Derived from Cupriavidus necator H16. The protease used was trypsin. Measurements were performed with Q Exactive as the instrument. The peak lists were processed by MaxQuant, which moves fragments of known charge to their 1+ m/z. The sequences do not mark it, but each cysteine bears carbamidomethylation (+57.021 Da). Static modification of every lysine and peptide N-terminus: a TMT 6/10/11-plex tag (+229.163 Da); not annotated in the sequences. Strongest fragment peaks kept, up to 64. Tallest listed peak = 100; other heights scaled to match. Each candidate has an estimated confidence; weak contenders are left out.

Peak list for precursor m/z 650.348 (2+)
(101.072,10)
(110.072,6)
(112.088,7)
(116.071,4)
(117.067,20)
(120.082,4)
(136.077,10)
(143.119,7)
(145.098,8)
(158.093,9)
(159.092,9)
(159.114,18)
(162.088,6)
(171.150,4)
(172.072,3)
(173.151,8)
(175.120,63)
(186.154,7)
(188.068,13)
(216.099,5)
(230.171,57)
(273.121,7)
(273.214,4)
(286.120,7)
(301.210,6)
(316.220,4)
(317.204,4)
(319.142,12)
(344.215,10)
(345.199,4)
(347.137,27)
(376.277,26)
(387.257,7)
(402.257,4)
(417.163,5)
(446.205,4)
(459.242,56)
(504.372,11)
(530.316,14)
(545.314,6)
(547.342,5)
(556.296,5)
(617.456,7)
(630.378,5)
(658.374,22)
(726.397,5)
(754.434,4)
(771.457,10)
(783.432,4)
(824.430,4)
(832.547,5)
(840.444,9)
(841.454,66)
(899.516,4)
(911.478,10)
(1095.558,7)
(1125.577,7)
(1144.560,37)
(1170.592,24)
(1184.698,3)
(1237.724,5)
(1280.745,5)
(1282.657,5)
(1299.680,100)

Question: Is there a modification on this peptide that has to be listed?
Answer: No, none to report.

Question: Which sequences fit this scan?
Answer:
1. NDPLGNAVDR - secure

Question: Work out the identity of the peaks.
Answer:
112.088 → R-NH3 immonium
158.093 → y1-NH3
175.120 → y1
230.171 → whole tag
273.121 → y2-NH3
316.220 → a1
344.215 → b1
459.242 → b2
556.296 → b3
726.397 → b5
824.430 → y8-NH3
840.444 → b6
841.454 → y8
911.478 → b7
1125.577 → b9

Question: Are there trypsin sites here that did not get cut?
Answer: No site was missed.

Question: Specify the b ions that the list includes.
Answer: b1, b2, b3, b5, b6, b7 and b9.

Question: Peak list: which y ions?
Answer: y1 and y8.

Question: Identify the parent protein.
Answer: Hydrogenase (PHG065, Q7WXQ3), residues 340 to 349.